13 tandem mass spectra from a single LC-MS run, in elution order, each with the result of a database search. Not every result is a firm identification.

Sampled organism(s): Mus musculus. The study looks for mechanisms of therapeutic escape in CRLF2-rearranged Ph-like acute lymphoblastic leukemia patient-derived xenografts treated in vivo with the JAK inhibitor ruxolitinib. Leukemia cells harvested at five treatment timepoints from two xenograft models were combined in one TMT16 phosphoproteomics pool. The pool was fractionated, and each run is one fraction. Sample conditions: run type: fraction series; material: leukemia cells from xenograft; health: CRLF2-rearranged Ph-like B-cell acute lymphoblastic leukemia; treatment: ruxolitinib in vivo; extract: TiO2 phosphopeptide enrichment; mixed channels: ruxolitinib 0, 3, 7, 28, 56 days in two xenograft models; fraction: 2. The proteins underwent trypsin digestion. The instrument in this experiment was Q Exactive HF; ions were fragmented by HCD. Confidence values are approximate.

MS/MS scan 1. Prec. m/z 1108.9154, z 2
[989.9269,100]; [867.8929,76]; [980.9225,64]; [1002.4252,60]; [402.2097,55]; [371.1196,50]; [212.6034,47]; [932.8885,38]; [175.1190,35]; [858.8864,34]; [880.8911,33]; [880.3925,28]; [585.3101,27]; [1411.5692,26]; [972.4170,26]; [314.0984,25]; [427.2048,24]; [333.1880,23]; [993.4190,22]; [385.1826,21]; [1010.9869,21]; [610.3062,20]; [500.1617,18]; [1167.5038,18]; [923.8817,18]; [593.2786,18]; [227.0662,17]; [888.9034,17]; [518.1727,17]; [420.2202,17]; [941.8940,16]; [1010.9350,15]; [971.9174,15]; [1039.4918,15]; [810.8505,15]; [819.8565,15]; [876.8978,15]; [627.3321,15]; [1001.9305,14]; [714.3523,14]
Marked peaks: {"175.12": "y1", "333.19": "y3", "420.22": "y4", "518.17": "b5", "402.21": "y4-H2O", "227.07": "b2-H2O", "314.10": "b3-H2O", "371.12": "b4-H2O", "500.16": "b5-H2O"}
Call: (ac)-SDSGEQNY(ph)GERES(ph)RSASR, 15%; else (ac)-SDSGEQNYGERES(ph)RS(ph)ASR, 10%; else (ac)-SDSGEQNY(ph)GERESRS(ph)ASR, 5%; else (ac)-S(ph)DSGEQNYGERES(ph)RSASR, 5%
Localization is not certain.

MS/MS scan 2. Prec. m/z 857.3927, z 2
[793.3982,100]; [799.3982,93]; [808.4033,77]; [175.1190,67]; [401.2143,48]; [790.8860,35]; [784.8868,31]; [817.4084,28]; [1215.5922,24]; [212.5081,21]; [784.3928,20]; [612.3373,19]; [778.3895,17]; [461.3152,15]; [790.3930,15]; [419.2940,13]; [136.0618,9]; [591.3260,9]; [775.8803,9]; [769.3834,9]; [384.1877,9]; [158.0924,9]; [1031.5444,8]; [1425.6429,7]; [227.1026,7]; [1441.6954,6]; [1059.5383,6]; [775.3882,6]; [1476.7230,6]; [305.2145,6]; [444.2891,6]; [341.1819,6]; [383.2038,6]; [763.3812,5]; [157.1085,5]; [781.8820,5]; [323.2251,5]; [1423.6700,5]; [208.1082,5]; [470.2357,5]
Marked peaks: {"175.12": "y1", "401.21": "y3", "461.32": "b1", "1059.54": "b7", "157.11": "y1-H2O", "158.09": "y1-NH3", "383.20": "y3-H2O", "384.19": "y3-NH3", "470.24": "y4-H3PO4", "1215.59": "b9-H3PO4", "1441.70": "b11-H3PO4", "1031.54": "a7", "808.40": "precursor-H3PO4^2", "305.21": "whole tag"}
Call: (tmtpro)-RSYSSSSSS(ph)PER, 90%
Mods: a TMTpro tag on the N-terminus and phosphorylation on S9 | Theoretical neutral mass: 1712.7691 Da | Intensity explained: 37% | Bond coverage: 4 of 11

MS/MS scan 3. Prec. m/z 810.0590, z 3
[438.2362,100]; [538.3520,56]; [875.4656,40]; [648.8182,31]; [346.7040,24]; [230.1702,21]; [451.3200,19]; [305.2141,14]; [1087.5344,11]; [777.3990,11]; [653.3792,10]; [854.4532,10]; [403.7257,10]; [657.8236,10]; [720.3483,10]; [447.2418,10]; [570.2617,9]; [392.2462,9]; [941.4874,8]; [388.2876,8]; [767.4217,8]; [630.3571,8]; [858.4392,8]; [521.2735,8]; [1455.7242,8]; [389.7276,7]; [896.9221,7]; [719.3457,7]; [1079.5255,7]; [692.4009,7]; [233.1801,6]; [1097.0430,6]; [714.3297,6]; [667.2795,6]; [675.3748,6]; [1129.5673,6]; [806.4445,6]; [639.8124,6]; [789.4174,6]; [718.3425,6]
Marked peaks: {"451.32": "y1", "538.35": "y2", "653.38": "y3", "767.42": "y4", "854.45": "y5", "941.49": "y6", "1129.57": "y8", "1455.72": "y12", "392.25": "b1", "692.40": "b4", "346.70": "b4^2", "806.44": "b5", "403.73": "b5^2", "675.37": "b4-NH3", "789.42": "b5-NH3", "875.47": "b6-H3PO4", "438.24": "b6-H3PO4^2", "570.26": "b8-H2O^2", "896.92": "b16-H3PO4^2", "777.40": "precursor-H3PO4^3", "305.21": "whole tag"}
Call: (tmtpro)-SSGRNS(ph)PSAASTSSNDSK(tmtpro), 98%
Mods: a TMTpro tag on the N-terminus, phosphorylation on S6 and a TMTpro tag on K18 | Theoretical neutral mass: 2427.1524 Da | Intensity explained: 67% | Bond coverage: 11 of 17

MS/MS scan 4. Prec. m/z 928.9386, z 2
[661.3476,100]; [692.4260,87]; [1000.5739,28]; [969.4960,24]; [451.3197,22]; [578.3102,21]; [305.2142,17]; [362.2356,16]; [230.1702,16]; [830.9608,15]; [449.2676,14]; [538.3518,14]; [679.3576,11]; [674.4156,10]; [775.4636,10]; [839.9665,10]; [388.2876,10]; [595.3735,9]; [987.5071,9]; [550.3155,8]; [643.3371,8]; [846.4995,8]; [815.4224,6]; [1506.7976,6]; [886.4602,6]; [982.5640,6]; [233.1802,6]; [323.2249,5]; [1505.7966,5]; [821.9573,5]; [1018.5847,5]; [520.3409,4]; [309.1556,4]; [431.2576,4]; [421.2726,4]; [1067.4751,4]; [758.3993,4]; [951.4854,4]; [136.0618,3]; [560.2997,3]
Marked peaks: {"451.32": "y1", "538.35": "y2", "595.37": "y3", "692.43": "y4", "362.24": "b1", "449.27": "b2", "578.31": "b3", "520.34": "y2-H2O", "674.42": "y4-H2O", "775.46": "y5-H3PO4", "846.50": "y6-H3PO4", "1000.57": "y8-H3PO4", "431.26": "b2-H2O", "560.30": "b3-H2O", "661.35": "b4-H3PO4", "758.40": "b5-H3PO4", "815.42": "b6-H3PO4", "886.46": "b7-H3PO4", "1067.48": "b8-H3PO4", "421.27": "a2", "550.32": "a3", "305.21": "whole tag"}
Call: (tmtpro)-GSET(ph)PGAT(ph)PGSK(tmtpro), 99%
Mods: a TMTpro tag on the N-terminus, phosphorylation on T4, phosphorylation on T8 and a TMTpro tag on K12 | Theoretical neutral mass: 1855.8615 Da | Intensity explained: 73% | Bond coverage: 7 of 11

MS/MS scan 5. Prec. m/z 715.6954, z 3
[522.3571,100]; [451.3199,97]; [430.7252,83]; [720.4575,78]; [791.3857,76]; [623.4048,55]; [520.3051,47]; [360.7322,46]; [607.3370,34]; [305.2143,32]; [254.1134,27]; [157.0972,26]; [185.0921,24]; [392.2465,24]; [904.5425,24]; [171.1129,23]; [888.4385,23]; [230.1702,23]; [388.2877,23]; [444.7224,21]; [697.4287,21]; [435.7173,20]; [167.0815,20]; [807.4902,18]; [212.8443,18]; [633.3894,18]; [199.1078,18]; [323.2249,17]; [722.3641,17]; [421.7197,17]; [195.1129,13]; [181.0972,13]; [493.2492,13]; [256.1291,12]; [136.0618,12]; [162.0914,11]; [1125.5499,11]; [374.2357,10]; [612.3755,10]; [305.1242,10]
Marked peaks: {"451.32": "y1", "522.36": "y2", "623.40": "y3", "720.46": "y4", "360.73": "y4^2", "807.49": "y5", "904.54": "y6", "392.25": "b1", "520.31": "b2", "607.34": "b3", "722.36": "b4", "791.39": "b5-H3PO4", "888.44": "b6-H3PO4", "157.10": "internal SP-CO", "167.08": "internal SP-H2O", "171.11": "internal PT-CO", "181.10": "internal PT-H2O", "185.09": "internal SP", "195.11": "internal PP", "199.11": "internal PT", "256.13": "internal PAS", "305.21": "whole tag"}
Call: (tmtpro)-SQSDS(ph)PPASPSPTAK(tmtpro), 99%
Mods: a TMTpro tag on the N-terminus, phosphorylation on S5 and a TMTpro tag on K15 | Theoretical neutral mass: 2144.0648 Da | Intensity explained: 69% | Bond coverage: 10 of 14

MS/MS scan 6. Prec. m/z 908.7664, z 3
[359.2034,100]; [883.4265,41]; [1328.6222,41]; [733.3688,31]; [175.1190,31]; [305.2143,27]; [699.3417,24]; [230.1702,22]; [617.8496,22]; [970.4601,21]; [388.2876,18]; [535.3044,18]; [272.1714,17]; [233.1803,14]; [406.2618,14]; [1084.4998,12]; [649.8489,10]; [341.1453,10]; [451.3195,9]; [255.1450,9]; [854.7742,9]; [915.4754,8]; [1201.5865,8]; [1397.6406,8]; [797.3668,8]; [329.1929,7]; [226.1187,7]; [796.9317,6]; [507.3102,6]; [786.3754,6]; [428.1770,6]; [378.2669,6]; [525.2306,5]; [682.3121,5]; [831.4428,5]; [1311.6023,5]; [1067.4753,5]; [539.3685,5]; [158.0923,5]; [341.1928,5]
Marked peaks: {"175.12": "y1", "272.17": "y2", "359.20": "y3", "699.34": "y6", "786.38": "y7", "883.43": "y8", "970.46": "y9", "1084.50": "y10", "1328.62": "y12", "406.26": "b1", "535.30": "b2", "797.37": "b4", "158.09": "y1-NH3", "255.15": "y2-NH3", "341.19": "y3-H2O", "682.31": "y6-NH3", "1067.48": "y10-NH3", "1311.60": "y12-NH3", "1397.64": "y13-H3PO4", "915.48": "y14-H3PO4^2", "733.37": "b4-CH4SO", "649.85": "b6-H3PO4^2", "378.27": "a1", "507.31": "a2", "226.12": "internal PQ", "341.15": "internal PQD", "428.18": "internal SPQD", "525.23": "internal PSPQD", "305.21": "whole tag"}
Call: (tmtpro)-TEM(ox)DK(tmtpro)S(ph)PFNSPSPQDSPR, 99%
Mods: a TMTpro tag on the N-terminus, oxidation on M3, a TMTpro tag on K5 and phosphorylation on S6 | Theoretical neutral mass: 2723.2759 Da | Intensity explained: 80% | Bond coverage: 12 of 17

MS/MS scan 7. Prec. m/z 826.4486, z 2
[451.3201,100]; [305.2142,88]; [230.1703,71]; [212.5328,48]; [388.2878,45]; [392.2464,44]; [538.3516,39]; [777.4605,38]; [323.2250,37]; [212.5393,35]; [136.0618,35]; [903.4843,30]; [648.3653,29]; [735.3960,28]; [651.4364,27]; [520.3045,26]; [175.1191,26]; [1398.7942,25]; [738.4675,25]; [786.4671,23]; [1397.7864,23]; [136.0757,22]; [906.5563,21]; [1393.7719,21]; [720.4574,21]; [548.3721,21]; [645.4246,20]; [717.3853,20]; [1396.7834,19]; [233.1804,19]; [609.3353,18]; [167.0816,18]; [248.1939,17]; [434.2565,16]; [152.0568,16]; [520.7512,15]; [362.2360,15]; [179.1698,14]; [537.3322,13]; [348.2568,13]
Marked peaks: {"451.32": "y1", "538.35": "y2", "651.44": "y3", "392.25": "b1", "520.30": "b2", "648.37": "b3", "735.40": "b4", "720.46": "y4-H3PO4", "906.56": "y6-H3PO4", "717.39": "b4-H2O", "903.48": "b6-H3PO4", "777.46": "precursor-H3PO4^2", "305.21": "whole tag"}
Call: (tmtpro)-SQQSVS(ph)LSK(tmtpro), 85%; else (tmtpro)-SQQS(ph)VSLSK(tmtpro), 10%
Localization is not certain.
Mods: a TMTpro tag on the N-terminus, phosphorylation on S6 and a TMTpro tag on K9 | Theoretical neutral mass: 1650.8839 Da | Intensity explained: 43% | Bond coverage: 7 of 8

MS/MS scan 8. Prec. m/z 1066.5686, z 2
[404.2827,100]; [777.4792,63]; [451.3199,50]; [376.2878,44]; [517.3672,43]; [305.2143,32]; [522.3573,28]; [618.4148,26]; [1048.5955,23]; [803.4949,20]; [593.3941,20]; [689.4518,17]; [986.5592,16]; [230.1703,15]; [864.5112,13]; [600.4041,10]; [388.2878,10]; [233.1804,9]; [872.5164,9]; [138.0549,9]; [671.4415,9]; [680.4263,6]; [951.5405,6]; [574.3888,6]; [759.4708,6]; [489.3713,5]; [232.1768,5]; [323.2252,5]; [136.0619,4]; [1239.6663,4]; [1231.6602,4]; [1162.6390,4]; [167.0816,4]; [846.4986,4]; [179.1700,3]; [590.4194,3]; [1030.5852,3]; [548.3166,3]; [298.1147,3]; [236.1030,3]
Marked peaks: {"451.32": "y1", "522.36": "y2", "593.39": "y3", "680.43": "y4", "777.48": "y5", "864.51": "y6", "951.54": "y7", "1048.60": "y8", "1162.64": "y9", "404.28": "b1", "517.37": "b2", "618.41": "b3", "689.45": "b4", "803.49": "b5", "759.47": "y5-H2O", "846.50": "y6-H2O", "1030.59": "y8-H2O", "1231.66": "y10-H3PO4", "600.40": "b3-H2O", "671.44": "b4-H2O", "872.52": "b6-H3PO4", "986.56": "b7-H3PO4", "376.29": "a1", "489.37": "a2", "590.42": "a3", "305.21": "whole tag"}
Call: (tmtpro)-VLTANS(ph)NPSSPSAAK(tmtpro), 99%
Mods: a TMTpro tag on the N-terminus, phosphorylation on S6 and a TMTpro tag on K15 | Theoretical neutral mass: 2131.1171 Da | Intensity explained: 87% | Bond coverage: 14 of 14

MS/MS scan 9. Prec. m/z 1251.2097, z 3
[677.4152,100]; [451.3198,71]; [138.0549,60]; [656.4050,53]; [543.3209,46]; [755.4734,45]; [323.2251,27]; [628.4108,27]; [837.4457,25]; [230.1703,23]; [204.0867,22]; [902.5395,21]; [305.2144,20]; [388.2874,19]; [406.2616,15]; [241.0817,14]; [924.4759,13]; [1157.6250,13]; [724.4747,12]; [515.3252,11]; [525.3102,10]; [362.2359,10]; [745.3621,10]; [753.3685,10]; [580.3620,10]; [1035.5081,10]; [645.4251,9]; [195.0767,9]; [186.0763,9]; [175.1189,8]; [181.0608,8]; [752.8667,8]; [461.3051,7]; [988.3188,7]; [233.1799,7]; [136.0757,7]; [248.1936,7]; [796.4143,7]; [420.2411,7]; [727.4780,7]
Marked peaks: {"451.32": "y1", "580.36": "y2", "677.42": "y3", "837.45": "y4", "924.48": "y5", "406.26": "b1", "543.32": "b2", "656.41": "b3", "755.47": "b4", "902.54": "b5", "1035.51": "y6-NH3", "525.31": "b2-H2O", "1157.63": "b8-H3PO4", "515.33": "a2", "628.41": "a3", "727.48": "a4", "305.21": "whole tag"}
Call: (tmtpro)-THIVFAS(ph)DNESETEETS(ph)TQEQSC(cam)PEK(tmtpro), 15%; else (tmtpro)-THIVFAS(ph)DNES(ph)ETEETSTQEQSC(cam)PEK(tmtpro), 15%; else (tmtpro)-THIVFAS(ph)DNESETEETST(ph)QEQSC(cam)PEK(tmtpro), 10%; else (tmtpro)-THIVFAS(ph)DNESETEET(ph)STQEQSC(cam)PEK(tmtpro), 10%
Localization is not certain.

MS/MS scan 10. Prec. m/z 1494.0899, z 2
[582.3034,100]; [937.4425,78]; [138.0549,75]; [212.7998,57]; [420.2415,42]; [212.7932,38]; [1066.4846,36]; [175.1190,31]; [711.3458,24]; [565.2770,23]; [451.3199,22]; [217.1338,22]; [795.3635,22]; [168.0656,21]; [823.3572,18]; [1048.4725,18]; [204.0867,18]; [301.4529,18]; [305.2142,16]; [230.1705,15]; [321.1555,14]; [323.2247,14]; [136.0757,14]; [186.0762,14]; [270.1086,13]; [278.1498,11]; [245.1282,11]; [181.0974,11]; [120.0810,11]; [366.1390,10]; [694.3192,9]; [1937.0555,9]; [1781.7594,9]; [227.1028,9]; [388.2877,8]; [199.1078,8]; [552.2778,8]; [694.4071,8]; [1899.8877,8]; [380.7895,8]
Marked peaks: {"175.12": "y1", "582.30": "y4", "711.35": "y5", "937.44": "y7", "1066.48": "y8", "1781.76": "y14", "420.24": "b1", "694.32": "b3", "823.36": "b4", "321.16": "y2-NH3", "565.28": "y4-NH3", "1048.47": "y8-H2O", "552.28": "a2", "795.36": "a4", "199.11": "internal EP-CO", "217.13": "internal PF-CO", "227.10": "internal EP", "245.13": "internal PF", "120.08": "immonium F", "136.08": "immonium Y", "305.21": "whole tag"}
Call: (tmtpro)-DC(cam)NES(ph)TDNDELEDEPEEPFYR, 60%; else (tmtpro)-DC(cam)NEST(ph)DNDELEDEPEEPFYR, 30%
Localization is not certain.

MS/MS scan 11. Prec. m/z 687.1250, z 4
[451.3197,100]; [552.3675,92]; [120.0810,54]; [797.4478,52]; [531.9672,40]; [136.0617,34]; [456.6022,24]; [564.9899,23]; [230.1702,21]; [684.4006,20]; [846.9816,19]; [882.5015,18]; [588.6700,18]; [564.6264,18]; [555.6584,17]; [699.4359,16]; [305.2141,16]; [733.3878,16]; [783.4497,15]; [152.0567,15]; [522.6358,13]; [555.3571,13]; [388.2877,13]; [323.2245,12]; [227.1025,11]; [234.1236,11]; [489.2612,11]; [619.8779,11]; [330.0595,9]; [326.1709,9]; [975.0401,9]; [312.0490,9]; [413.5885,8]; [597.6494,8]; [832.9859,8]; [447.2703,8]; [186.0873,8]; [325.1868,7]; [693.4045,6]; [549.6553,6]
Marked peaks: {"451.32": "y1", "552.37": "y2", "699.44": "y3", "733.39": "b6^2", "489.26": "b6^3", "564.63": "b8^3", "597.65": "b9^3", "555.36": "b4-H3PO4^2", "619.88": "b5-H3PO4^2", "684.40": "b6-H3PO4^2", "797.45": "b8-H3PO4^2", "846.98": "b9-H3PO4^2", "882.50": "b10-H3PO4^2", "975.04": "b12-H3PO4^2", "186.09": "internal AN", "227.10": "internal EP", "326.17": "internal PEV", "120.08": "immonium F", "305.21": "whole tag"}
Call: (tmtpro)-RK(tmtpro)FS(ph)EEPEVAANFTK(tmtpro), 99%
Mods: a TMTpro tag on the N-terminus, a TMTpro tag on K2, phosphorylation on S4 and a TMTpro tag on K15 | Theoretical neutral mass: 2744.4720 Da | Intensity explained: 61% | Bond coverage: 6 of 14

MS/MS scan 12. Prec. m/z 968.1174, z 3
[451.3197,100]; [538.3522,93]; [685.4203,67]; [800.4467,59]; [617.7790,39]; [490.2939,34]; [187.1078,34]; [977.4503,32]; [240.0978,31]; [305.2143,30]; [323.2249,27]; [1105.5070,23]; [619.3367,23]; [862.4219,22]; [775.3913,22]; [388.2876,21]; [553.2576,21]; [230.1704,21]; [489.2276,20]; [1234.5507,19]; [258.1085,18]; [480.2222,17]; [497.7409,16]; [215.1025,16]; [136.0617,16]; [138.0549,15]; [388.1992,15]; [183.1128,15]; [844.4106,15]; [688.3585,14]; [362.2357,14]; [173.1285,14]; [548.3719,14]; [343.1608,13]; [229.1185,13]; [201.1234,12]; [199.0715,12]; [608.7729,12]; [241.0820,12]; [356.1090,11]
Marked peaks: {"451.32": "y1", "538.35": "y2", "685.42": "y3", "800.45": "y4", "362.24": "b1", "490.29": "b2", "619.34": "b3", "688.36": "b4-H3PO4", "775.39": "b5-H3PO4", "862.42": "b6-H3PO4", "977.45": "b7-H3PO4", "1105.51": "b8-H3PO4", "1234.55": "b9-H3PO4", "173.13": "internal SI-CO", "183.11": "internal SI-H2O", "187.11": "internal VD-CO", "201.12": "internal SI", "215.10": "internal VD", "229.12": "internal VE", "240.10": "internal QE-H2O", "258.11": "internal QE", "343.16": "internal QVD", "305.21": "whole tag"}
Call: (tmtpro)-GQES(ph)SSDQEQVDVESIDFSK(tmtpro), 60%; else (tmtpro)-GQESS(ph)SDQEQVDVESIDFSK(tmtpro), 25%; else (tmtpro)-GQESSS(ph)DQEQVDVESIDFSK(tmtpro), 10%
Localization is not certain.

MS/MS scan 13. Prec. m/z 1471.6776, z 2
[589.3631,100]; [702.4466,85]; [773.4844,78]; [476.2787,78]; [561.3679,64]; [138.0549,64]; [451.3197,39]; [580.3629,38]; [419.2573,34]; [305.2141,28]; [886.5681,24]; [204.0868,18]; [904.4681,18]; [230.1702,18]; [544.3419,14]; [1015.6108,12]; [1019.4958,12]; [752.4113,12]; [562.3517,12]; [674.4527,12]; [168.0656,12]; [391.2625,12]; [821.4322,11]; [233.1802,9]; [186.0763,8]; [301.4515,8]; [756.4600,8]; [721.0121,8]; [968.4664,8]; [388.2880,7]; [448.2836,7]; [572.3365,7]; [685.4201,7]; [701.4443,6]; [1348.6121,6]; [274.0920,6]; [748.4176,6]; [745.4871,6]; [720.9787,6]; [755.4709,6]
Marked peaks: {"451.32": "y1", "580.36": "y2", "752.41": "y4", "419.26": "b1", "476.28": "b2", "589.36": "b3", "702.45": "b4", "773.48": "b5", "886.57": "b6", "1015.61": "b7", "562.35": "y2-H2O", "821.43": "y5-H3PO4", "968.47": "y6-H3PO4", "572.34": "b3-NH3", "685.42": "b4-NH3", "755.47": "b5-H2O", "756.46": "b5-NH3", "391.26": "a1", "448.28": "a2", "561.37": "a3", "674.45": "a4", "745.49": "a5", "305.21": "whole tag"}
Call: (tmtpro)-NGILAIEGTGSDVDDDM(ox)S(ph)GDEK(tmtpro), 98%
Mods: a TMTpro tag on the N-terminus, oxidation on M17, phosphorylation on S18 and a TMTpro tag on K22 | Theoretical neutral mass: 2941.3397 Da | Intensity explained: 75% | Bond coverage: 10 of 21